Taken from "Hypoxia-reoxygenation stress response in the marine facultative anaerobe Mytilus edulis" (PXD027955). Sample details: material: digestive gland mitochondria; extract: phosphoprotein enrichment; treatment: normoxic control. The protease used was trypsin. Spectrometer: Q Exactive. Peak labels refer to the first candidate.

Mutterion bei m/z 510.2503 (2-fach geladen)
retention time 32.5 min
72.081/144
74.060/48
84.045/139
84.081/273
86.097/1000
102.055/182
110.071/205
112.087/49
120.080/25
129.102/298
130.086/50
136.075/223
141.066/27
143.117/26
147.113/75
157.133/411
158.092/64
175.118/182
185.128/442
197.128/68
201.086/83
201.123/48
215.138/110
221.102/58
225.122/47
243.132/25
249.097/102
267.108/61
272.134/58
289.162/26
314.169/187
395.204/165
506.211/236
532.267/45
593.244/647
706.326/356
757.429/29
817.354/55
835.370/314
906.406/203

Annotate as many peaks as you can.
175.118 is y1, 289.162 is y2, 506.211 is y4, 593.244 is y5, 706.326 is y6, 835.370 is y7, 906.406 is y8, 185.128 is b2, 314.169 is b3, 158.092 is y1-NH3, 272.134 is y2-NH3, 817.354 is y7-H2O, 157.133 is a2, 201.086 is int AE, 201.123 is int LS, 215.138 is int EL-CO, 225.122 is int EL-H2O, 243.132 is int EL, 84.045 is E-H2O immonium, 86.097 is L/I immonium, 102.055 is E immonium, 112.087 is R-NH3 immonium

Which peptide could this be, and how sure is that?
LAELSGC(+57.02)NR
How sure: high

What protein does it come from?
L-2-hydroxyglutarate dehydrogenase, mitochondrial (MEDL_41068, A0A8S3TBA5), residues 205 to 213.

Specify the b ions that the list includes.
b2 and b3.